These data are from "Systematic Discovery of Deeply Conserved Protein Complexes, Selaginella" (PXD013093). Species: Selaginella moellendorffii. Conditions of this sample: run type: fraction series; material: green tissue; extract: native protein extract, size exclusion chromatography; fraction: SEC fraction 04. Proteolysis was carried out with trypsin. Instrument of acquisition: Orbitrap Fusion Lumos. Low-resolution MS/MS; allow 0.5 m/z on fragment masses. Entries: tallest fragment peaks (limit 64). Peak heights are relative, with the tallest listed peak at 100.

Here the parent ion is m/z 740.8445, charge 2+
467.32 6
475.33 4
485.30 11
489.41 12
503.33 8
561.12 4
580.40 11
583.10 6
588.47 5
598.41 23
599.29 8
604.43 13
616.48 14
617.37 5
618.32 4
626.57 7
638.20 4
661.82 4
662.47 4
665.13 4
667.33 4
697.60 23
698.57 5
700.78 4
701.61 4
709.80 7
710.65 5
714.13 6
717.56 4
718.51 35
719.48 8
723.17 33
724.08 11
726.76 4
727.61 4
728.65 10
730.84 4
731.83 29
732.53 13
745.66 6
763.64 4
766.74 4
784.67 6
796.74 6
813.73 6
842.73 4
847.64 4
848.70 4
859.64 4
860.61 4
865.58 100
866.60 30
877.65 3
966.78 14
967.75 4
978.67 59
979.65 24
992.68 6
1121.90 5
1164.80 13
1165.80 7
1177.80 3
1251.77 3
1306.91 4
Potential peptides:
  GTASWIFNDGQER (confidence 99%)
Modifications: none
Formula: C64H93N19O22
Calculated mass: 1479.6743 Da
Mass error: +0.1 ppm
Backbone bonds with an ion: 8 of 12
Taxon: Selaginella moellendorffii
Stretches of unproven order: G1-A3, G10-Q11, E12-R13
Assignments: 865.58 (y7), 978.67 (y8), 718.51 (y6), 866.60 (y7+i), 731.83 (parent-18^2), 979.65 (y8+i), 598.41 (b6-18), 616.48 (b6), 1164.80 (y9), 604.43 (y5), 489.41 (y4), 485.30 (b5-18), 719.48 (y6+i), 599.29 (b6-18+i), 503.33 (b5), 1165.80 (y9+i), 626.57 (y10^2), 992.68 (b9), 617.37 (b6+i), 588.47 (a6), 860.61 (b8-17), 763.64 (b7), 475.33 (a5), 859.64 (b8-18), 1177.80 (b11), 877.65 (b8), 1251.77 (y10)